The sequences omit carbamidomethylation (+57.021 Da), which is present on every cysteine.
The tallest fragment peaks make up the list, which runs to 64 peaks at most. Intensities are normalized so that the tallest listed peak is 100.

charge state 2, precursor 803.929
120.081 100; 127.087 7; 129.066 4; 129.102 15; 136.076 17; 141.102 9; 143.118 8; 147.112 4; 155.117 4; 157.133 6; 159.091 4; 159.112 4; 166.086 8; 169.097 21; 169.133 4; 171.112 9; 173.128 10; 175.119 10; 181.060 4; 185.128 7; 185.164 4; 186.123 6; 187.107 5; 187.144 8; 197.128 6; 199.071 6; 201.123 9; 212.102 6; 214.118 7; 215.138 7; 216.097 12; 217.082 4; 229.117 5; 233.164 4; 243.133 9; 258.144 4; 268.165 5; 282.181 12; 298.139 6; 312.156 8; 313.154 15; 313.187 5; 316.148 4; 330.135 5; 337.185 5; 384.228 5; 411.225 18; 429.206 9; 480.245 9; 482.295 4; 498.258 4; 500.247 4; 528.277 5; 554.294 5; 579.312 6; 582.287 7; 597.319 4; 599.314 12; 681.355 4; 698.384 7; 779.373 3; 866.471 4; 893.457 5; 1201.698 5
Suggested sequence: AVSQNVVPALESVFF (confident)
Modified residues: none
Calculated mass: 1605.8403 Da
Share of listed intensity explained: 46%
Backbone bonds with an ion: 8 of 14
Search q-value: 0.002
Peptide ends: one end was not made by the enzyme
Labelled peaks: 120.081 [imm. F], 143.118 [a2], 166.086 [y1], 171.112 [b2], 258.144 [b3], 268.165 [internal VPA], 282.181 [internal PAL], 298.139 [internal ESV-H2O], 313.154 [y2], 313.187 [internal NVV], 316.148 [internal ESV], 411.225 [internal PALE], 429.206 [internal VSQN], 498.258 [internal PALES], 500.247 [b5], 582.287 [b6-NH3], 597.319 [internal PALESV], 599.314 [b6], 681.355 [b7-NH3], 698.384 [b7], 866.471 [b9]

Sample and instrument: Proteins were digested with trypsin. The technique used to fragment the peptides was HCD.